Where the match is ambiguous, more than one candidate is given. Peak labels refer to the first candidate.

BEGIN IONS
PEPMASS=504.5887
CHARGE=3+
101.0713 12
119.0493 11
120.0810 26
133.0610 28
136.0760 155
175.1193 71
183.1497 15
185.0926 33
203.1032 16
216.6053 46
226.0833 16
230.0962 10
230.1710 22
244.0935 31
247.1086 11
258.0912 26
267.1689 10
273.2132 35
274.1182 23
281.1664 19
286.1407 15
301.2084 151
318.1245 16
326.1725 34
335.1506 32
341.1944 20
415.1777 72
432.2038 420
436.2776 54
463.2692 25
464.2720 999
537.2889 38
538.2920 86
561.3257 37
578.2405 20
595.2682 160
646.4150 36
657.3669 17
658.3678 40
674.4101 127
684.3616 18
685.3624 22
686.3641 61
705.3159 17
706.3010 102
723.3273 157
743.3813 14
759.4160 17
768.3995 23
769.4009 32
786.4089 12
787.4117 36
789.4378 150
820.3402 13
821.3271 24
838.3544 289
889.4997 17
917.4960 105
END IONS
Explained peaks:
y1 +R: 175.1193
y2 +C(cam): 335.1506
y3 +P: 432.2038
y3^2: 216.6053
y4 +Y: 595.2682
y5 +Q: 723.3273
y6 +D: 838.3544
b1 +(tmt)-A: 301.2084
b2 +Y: 464.2720
b3 +P: 561.3257
b4 +I: 674.4101
b5 +D: 789.4378
b6 +Q: 917.4960
y2-17: 318.1245
y3-17: 415.1777
y4-17: 578.2405
y5-17: 706.3010
y6-18: 820.3402
y6-17: 821.3271
a1: 273.2132
a2: 436.2776
a4: 646.4150
a6: 889.4997
internal-PC(cam)-28: 230.0962
internal-DQ: 244.0935
internal-PC(cam): 258.0912
internal-PID: 326.1725
immonium Q: 101.0713
immonium Y: 136.0760
intact tag: 230.1710
Ranked matches:
#1 (tmt)-AYPIDQYPC(cam)R (99%)
Modifications: a TMT 6/10/11-plex tag on the N-terminus and carbamidomethylation on C9
Formula: C65[13C]4H103N16[15N]O19S
Precursor error: +0.1 ppm
Share of listed intensity explained: 83%
Protein: Urocanate hydratase (Uroc1, Q8VC12)
Position in protein: 87-96
Precursor neutral mass: 1510.744 Da
Stretches of unproven order: none

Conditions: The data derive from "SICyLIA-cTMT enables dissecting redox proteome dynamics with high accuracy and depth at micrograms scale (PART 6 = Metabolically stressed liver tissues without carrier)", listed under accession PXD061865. Derived from Mus musculus. Experimental condition: strain: C57BL/6J background; material: liver; tmt channels: wild type and ob/ob mouse livers. The protease here was trypsin. The instrument used was Orbitrap Fusion Lumos. Fragments with a clear isotope pattern were recalculated as singly charged ions.